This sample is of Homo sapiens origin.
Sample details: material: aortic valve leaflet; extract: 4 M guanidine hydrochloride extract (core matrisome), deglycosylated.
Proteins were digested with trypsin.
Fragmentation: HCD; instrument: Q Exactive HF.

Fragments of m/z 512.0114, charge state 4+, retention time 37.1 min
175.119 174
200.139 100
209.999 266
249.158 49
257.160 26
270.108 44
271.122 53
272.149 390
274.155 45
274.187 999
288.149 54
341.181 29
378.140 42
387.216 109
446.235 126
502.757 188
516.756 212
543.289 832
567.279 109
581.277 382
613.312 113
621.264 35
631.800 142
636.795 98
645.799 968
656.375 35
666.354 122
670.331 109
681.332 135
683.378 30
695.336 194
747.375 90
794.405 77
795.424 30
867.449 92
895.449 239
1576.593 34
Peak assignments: y1 at 175.12, y2-NH3 at 257.16, PGD internal at 270.11, b2-NH3 at 271.12, y5++ at 272.15, y2 at 274.19, b2 at 288.15, b3 at 387.22, y4 at 446.24, b10++ at 516.76, y5 at 543.29, y10-NH3++ at 567.28, b11++ at 581.28, b5 at 613.31, PGAHEE internal at 621.26, b12-H2O++ at 636.80, b12++ at 645.80, y6 at 656.38, b6 at 670.33, b13++ at 695.34, y8-NH3 at 867.45, b9 at 895.45
Ranked matches: {"MRVPEGPGAHEEVLPGDVR": "near certain, 99%"}
Modifications: none; Matched intensity: 80%; Backbone bonds with an ion: 13 of 18; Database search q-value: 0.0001; Taxon: Homo sapiens; Residues the ladder does not order: M1-R2, P4-E5, P7-A9, G16-D17